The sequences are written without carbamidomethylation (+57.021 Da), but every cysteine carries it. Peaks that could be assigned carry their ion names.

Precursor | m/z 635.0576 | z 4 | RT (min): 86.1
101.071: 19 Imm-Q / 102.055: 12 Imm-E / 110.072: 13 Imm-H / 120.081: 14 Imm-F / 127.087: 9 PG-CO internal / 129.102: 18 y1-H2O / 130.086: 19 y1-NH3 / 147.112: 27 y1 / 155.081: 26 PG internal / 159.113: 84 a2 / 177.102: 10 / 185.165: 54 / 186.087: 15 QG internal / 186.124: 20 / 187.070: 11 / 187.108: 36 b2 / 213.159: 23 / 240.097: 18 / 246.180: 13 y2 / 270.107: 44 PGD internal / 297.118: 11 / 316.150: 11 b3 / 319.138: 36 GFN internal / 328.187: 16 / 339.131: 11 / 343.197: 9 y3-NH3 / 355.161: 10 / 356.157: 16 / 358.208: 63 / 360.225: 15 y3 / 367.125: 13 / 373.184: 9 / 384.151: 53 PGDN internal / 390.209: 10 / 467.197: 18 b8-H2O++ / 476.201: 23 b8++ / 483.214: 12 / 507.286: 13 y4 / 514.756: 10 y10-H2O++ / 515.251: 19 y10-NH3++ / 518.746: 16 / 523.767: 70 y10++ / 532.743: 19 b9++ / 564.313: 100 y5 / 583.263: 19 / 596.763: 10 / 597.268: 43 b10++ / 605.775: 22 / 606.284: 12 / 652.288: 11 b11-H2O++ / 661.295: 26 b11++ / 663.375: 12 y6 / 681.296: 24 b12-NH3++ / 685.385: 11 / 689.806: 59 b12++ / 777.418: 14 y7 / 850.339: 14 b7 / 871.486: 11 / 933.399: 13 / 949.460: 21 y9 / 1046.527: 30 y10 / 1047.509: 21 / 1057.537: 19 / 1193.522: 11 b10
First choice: SVEMHHETLEQGLPGDNVGFNVK
Confidence: 99%
Competing matches: none in contention
PTMs: none; Calculated mass: 2536.2016 Da; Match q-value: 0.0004

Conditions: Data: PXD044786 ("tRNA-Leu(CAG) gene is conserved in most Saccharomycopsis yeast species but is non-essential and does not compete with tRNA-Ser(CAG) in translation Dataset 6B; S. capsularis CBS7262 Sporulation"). Derived from Saccharomycopsis capsularis. enzyme=trypsin. Setup: Q Exactive, HCD.